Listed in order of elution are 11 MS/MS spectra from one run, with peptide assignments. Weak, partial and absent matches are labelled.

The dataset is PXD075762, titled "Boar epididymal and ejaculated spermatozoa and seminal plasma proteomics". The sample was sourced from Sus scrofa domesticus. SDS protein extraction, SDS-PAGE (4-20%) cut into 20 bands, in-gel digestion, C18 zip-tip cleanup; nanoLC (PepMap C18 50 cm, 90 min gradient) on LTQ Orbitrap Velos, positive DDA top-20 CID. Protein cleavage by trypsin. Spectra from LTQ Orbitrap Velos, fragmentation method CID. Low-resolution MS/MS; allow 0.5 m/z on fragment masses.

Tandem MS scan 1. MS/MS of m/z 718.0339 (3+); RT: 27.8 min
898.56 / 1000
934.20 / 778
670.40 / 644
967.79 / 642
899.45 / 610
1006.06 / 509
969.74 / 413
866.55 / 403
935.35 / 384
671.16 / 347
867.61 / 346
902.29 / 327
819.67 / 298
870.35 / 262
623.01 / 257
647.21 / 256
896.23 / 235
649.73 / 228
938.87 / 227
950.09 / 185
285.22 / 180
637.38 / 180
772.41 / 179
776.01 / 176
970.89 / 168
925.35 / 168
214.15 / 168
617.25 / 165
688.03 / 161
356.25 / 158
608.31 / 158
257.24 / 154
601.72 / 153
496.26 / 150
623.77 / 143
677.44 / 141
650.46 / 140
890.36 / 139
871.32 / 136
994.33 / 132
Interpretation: AAAAAGTSVKPIFSRDM[+15.9949]NEAK with an M+1 precursor
Est. probability: 85%
What each peak is: 608.31: y5 | 776.01: y13^2+ | 819.67: y14^2+ | 870.35: y15^2+ | 898.56: y16^2+ | 934.20: y17^2+ | 969.74: y18^2+ | 670.40: y19^3+ | 214.15: b3 | 285.22: b4 | 356.25: b5 | 772.41: b16^2+ | 967.79: b19^2+ | 496.26: b7-18

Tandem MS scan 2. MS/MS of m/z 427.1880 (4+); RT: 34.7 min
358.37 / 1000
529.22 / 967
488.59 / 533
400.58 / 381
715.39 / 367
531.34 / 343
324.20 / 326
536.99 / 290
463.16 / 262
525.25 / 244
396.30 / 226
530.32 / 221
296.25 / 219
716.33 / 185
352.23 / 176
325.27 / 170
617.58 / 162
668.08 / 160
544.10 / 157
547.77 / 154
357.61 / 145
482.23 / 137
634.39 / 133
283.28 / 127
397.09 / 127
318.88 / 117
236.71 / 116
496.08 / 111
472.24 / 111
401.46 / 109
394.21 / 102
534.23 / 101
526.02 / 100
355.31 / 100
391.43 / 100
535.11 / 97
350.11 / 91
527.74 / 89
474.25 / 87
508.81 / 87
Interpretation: NEKFDFGH[+15.9949]WGHC[+57.0215]R
Est. probability: 65%
Runners-up: NEKFDFGHW[+15.9949]GHC[+57.0215]R (5%)
What each peak is, taking the likeliest candidate: 472.24: y3 | 529.22: y4 | 715.39: y5 | 536.99: y8^2+ | 668.08: y10^2+ | 488.59: y11^3+ | 531.34: y12^3+ | 634.39: b5 | 391.43: b6^2+ | 358.37: y8^3+ or y5^2+ | 530.32: y4 isotope | 716.33: y5 isotope

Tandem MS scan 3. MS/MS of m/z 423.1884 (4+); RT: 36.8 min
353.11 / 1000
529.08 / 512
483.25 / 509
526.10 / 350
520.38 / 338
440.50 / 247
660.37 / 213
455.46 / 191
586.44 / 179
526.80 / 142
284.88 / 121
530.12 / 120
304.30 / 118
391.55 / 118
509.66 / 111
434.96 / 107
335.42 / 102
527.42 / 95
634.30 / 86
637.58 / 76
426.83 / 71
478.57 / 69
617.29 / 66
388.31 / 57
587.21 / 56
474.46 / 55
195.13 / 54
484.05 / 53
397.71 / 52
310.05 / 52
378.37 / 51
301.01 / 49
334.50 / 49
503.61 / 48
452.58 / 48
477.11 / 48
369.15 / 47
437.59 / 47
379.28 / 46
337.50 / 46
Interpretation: NEKFDFGHWGHC[+57.0215]R
Est. probability: 85%
What each peak is: 426.83: y6^2+ | 284.88: y6^3+ | 455.46: y7^2+ | 353.11: y8^3+ | 586.44: y9^2+ | 440.50: y10^3+ | 483.25: y11^3+ | 526.10: y12^3+ | 634.30: b5 | 617.29: b5-17 | 391.55: b6^2+ or y9^3+ | 529.08: y4 or y8^2+

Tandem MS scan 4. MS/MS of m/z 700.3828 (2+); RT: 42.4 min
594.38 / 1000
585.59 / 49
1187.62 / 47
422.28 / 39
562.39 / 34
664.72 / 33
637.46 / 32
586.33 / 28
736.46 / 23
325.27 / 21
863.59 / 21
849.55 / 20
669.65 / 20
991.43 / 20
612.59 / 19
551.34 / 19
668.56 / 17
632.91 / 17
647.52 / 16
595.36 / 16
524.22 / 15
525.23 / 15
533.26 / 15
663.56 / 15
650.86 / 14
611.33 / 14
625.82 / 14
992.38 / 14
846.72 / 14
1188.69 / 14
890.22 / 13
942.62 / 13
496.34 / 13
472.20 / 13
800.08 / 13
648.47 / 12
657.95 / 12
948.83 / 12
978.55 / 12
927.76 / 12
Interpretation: VIPVQQAIQ[+0.9840]M[+15.9949]QK
Est. probability: 95%
Source protein: Uncharacterized protein (A0A8D0JYD7)
Residues: 14-25
What each peak is: 422.28: y3 | 551.34: y4 | 863.59: y7 | 991.43: y8 | 1187.62: y10 | 594.38: y10^2+ | 736.46: b7 | 849.55: b8 | 637.46: a6 | 992.38: y8 isotope | 1188.69: y10 isotope

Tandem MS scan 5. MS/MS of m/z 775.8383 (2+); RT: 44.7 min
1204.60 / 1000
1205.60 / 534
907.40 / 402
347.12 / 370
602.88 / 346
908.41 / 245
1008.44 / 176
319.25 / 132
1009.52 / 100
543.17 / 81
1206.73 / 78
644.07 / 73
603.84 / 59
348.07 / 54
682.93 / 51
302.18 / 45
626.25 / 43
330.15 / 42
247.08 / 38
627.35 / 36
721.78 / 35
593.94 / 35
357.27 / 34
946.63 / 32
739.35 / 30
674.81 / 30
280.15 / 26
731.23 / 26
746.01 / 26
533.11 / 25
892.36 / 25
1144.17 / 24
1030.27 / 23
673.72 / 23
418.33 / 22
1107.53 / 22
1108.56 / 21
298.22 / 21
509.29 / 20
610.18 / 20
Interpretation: WC[+57.0215]PVTPNYDQDR
Est. probability: 99%
What each peak is: 418.33: y3 | 533.11: y4 | 907.40: y7 | 1008.44: y8 | 1107.53: y9 | 1204.60: y10 | 602.88: y10^2+ | 682.93: y11^2+ | 347.12: b2 | 543.17: b4 | 626.25: b5-18 | 319.25: a2 | 908.41: y7 isotope | 1009.52: y8 isotope | 1205.60: y10 isotope

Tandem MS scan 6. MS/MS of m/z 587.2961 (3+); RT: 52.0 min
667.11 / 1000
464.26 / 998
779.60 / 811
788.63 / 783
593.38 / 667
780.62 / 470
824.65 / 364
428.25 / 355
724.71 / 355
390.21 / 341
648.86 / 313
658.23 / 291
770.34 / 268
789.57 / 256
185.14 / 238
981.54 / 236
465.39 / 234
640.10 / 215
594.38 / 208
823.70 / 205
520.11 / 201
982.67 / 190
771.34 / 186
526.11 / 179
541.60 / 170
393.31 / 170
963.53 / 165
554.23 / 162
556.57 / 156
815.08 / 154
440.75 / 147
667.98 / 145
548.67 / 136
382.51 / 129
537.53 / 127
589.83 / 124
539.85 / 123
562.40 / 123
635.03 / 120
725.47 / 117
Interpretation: IAQDPKGLGTWEAW[+31.9898]R
Est. probability: 85%
What each peak is: 393.31: y2 | 464.26: y3 | 593.38: y4 | 390.21: y5^2+ | 554.23: y9^2+ | 667.11: y11^2+ | 724.71: y12^2+ | 788.63: y13^2+ | 185.14: b2 | 428.25: b4 | 981.54: b10 | 648.86: b12^2+ | 815.08: y14-18^2+ | 963.53: b10-18 | 640.10: b12-18^2+ | 440.75: b9^2+ or y6^2+ | 526.11: y8^2+ or y13^3+ | 779.60: y13-18^2+ or y5 | 465.39: y3 isotope | 594.38: y4 isotope

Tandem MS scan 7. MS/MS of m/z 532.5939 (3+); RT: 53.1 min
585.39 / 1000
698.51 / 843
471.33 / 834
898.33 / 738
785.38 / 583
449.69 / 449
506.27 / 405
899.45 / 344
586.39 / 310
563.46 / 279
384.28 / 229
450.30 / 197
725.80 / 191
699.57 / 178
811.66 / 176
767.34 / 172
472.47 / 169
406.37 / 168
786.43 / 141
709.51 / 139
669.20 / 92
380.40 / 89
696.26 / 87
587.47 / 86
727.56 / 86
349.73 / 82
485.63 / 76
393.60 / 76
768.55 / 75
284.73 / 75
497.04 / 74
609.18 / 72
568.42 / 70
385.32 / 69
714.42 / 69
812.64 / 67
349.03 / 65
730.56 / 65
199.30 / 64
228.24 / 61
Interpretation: C[+39.9949]HVSC[+57.0215]SALLNPNLK
Est. probability: 70%
What each peak is: 471.33: y4 | 585.39: y5 | 698.51: y6 | 349.73: y6^2+ | 811.66: y7 | 406.37: y7^2+ | 714.42: b6 | 785.38: b7 | 898.33: b8 | 449.69: b8^2+ | 506.27: b9^2+ | 563.46: b10^2+ | 669.20: b12^2+ | 725.80: b13^2+ | 568.42: y5-17 | 696.26: b6-18 | 767.34: b7-18 | 384.28: b7-18^2+ | 472.47: y4 isotope | 586.39: y5 isotope | 699.57: y6 isotope | 786.43: b7 isotope | 812.64: y7 isotope | 899.45: b8 isotope

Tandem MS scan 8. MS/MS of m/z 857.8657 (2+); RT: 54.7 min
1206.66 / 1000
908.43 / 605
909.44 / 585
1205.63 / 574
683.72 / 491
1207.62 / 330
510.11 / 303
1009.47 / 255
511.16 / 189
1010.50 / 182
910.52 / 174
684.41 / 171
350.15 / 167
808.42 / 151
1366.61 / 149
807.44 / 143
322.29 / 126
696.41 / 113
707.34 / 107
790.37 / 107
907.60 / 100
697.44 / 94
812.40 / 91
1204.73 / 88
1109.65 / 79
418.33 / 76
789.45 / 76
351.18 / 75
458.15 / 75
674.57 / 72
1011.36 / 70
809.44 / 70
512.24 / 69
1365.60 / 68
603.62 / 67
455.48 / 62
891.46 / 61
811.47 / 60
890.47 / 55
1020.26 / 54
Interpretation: YWC[+57.0215]PVTPN[+0.9840]YDQDR
Est. probability: 85%
Runners-up: YWC[+57.0215]PVTPNYDQ[+0.9840]DR (5%)
What each peak is, taking the likeliest candidate: 418.33: y3 | 696.41: y5 | 811.47: y6 | 908.43: y7 | 1009.47: y8 | 1205.63: y10 | 603.62: y10^2+ | 1365.60: y11 | 683.72: y11^2+ | 350.15: b2 | 510.11: b3 | 807.44: b6 | 890.47: y7-18 | 891.46: y7-17 | 674.57: y11-18^2+ | 789.45: b6-18 | 790.37: b6-17 | 322.29: a2 | 1010.50: y8 isotope

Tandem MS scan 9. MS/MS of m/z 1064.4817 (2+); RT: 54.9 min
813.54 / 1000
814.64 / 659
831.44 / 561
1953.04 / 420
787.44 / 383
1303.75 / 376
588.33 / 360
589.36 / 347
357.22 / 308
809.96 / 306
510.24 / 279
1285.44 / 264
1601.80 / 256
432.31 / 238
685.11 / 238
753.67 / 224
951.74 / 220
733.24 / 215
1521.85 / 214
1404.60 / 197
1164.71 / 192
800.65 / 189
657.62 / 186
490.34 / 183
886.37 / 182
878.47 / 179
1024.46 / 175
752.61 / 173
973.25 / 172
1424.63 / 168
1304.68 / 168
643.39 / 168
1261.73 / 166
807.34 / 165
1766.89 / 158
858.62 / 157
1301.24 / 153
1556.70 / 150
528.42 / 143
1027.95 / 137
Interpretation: YWC[+57.0215]PVTPNYDQDRAWR with an M+1 precursor
Est. probability: 99%
What each peak is: 432.31: y3 | 588.33: y4 | 831.44: y6 | 510.24: b3 | 807.34: b6 | 1424.63: b11 | 1766.89: b14 | 1953.04: b15 | 813.54: y6-18 | 1404.60: y11-17 | 800.65: y13-18^2+ | 886.37: b7-18 | 814.64: y6-18 isotope

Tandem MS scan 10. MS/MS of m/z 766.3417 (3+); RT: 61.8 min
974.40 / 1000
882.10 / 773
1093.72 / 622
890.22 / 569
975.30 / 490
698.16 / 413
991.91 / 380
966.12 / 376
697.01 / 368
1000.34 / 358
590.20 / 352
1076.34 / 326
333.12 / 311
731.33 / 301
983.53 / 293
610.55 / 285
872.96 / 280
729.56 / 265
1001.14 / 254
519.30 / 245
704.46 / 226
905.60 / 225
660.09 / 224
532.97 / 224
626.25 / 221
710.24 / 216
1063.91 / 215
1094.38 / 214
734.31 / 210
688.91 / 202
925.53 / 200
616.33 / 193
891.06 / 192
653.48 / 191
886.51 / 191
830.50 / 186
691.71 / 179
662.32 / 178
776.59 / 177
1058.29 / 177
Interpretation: none found

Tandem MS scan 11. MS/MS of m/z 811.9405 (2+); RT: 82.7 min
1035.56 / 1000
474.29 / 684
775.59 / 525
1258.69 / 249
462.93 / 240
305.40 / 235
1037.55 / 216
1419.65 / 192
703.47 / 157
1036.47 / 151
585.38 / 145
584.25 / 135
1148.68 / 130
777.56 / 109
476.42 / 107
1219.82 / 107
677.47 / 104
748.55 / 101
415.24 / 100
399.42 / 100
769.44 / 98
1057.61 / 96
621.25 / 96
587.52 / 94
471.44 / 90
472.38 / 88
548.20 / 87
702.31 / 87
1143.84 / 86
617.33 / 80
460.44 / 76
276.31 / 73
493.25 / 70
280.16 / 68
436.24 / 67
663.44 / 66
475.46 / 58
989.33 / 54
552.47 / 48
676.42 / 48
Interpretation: VRM[+15.9949]AIPYLNLAC[+57.0215]GK with an M+1 precursor
Est. probability: 60%
What each peak is: 548.20: y5 | 775.59: y7 | 1035.56: y9 | 1148.68: y10 | 1219.82: y11 | 474.29: b4 | 587.52: b5 | 1258.69: b11 | 1057.61: b9-17 | 475.46: b4 isotope | 1036.47: y9 isotope